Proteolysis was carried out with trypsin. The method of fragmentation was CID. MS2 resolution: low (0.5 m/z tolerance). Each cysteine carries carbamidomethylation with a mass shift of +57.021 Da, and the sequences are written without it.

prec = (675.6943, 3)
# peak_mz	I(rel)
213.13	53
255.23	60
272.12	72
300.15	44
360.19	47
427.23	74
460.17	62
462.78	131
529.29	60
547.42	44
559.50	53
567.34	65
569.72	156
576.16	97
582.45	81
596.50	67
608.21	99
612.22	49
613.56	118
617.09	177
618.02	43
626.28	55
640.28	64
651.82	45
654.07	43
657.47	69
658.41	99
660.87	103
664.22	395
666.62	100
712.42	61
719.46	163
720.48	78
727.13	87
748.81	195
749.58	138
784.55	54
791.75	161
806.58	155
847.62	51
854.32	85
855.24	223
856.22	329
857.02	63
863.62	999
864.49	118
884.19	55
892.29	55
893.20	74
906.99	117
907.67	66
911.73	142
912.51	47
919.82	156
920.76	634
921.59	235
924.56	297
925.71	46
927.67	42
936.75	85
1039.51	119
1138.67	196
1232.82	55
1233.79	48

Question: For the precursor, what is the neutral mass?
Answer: The calculation (m/z − 1.00728) × 3 returns 2024.061 Da.

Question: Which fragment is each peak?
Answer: a2 at 272.12; b2 at 300.15; y6^2 at 360.19; b4 at 529.29; y16^3 at 576.16; y5 at 582.45; y11^2 at 617.09; b6-NH3 at 640.28; b12^2 at 654.07; b6 at 657.47; y6 at 719.46; y14^2 at 748.81; y15^2 at 806.58; y16^2 at 863.62; y17^2 or y8 at 919.82; y11 at 1232.82; y11 isotope at 1233.79

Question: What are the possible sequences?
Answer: WLNDGAK[Label:13C(6)15N(2)]PTDTVHNILSK[Label:13C(6)15N(2)] - very strong

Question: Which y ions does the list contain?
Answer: y5, y6, y11, y14, y15 and y16.

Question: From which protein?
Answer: Small ribosomal subunit protein bS16 (rpsP, A6QGD8), residues 60 to 77.

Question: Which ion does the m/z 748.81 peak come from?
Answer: m/z 748.81 is assigned as y14^2, that is, the last 14 residues (GAKPTDTVHNILSK), charge 2+.